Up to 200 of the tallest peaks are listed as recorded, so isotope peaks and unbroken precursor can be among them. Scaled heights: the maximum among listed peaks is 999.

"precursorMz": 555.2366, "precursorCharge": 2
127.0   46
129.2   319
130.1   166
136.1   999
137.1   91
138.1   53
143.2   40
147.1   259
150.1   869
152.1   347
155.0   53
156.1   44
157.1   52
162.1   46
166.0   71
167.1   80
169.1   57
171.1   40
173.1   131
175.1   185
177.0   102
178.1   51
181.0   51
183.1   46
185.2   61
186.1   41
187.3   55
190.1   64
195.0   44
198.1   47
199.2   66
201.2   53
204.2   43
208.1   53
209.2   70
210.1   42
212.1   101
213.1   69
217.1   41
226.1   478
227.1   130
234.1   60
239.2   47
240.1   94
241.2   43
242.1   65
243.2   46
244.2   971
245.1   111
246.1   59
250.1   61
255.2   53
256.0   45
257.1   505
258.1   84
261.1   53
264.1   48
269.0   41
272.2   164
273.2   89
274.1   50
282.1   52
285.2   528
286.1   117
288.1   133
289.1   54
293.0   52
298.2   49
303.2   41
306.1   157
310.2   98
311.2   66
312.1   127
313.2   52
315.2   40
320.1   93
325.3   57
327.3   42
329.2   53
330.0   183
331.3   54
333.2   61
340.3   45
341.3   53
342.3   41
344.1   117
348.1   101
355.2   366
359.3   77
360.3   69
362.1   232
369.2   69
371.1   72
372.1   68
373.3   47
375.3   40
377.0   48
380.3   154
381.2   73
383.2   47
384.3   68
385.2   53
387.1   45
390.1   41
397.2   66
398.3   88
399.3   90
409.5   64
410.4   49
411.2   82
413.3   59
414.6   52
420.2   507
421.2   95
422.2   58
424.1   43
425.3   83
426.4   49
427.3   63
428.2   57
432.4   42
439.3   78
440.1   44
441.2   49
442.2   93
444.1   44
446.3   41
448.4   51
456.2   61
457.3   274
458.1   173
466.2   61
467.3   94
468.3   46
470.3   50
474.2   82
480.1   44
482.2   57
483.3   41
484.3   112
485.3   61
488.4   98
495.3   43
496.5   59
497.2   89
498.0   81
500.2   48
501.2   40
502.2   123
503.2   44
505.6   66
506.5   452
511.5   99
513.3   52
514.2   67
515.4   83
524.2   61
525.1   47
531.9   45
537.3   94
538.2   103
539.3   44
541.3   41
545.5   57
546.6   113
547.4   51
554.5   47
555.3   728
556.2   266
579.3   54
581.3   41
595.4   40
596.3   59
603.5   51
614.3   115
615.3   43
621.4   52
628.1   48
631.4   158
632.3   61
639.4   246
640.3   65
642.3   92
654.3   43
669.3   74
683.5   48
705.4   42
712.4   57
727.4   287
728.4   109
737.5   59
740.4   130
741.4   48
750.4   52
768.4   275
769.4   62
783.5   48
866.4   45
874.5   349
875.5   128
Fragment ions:
244.2	y2
285.2	b2
257.1	a2
226.1	y2-H2O
506.5	prec-H3PO4²⁺
874.5	y8-H3PO4
129.2	y1-H2O
727.4	y7-H3PO4
768.4	b7-H3PO4
147.1	y1
639.4	b6-H3PO4
380.3	b3-H2O
875.5	y8-H3PO4 M+1
614.3	y6-H3PO4
546.6	prec-H2O²⁺
728.4	y7-H3PO4 M+1
488.4	y4
467.3	b4-H3PO4
398.3	b3
640.3	b6-H3PO4 M+1
769.4	b7-H3PO4 M+1
524.2	b5-H3PO4
866.4	b7
615.3	y6-H3PO4 M+1
ID: HFIS[+79.9663]GDEPK, 99%
Mass error: -0.4 ppm
Bond coverage: 5 of 8
Species: Mus musculus
Order not shown by the fragments: H1-F2, S4-G5, D6-E7

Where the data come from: The sample was obtained from Mus musculus. Data acquired on Orbitrap Fusion Lumos. Expect fragment mass errors of up to 0.5 m/z.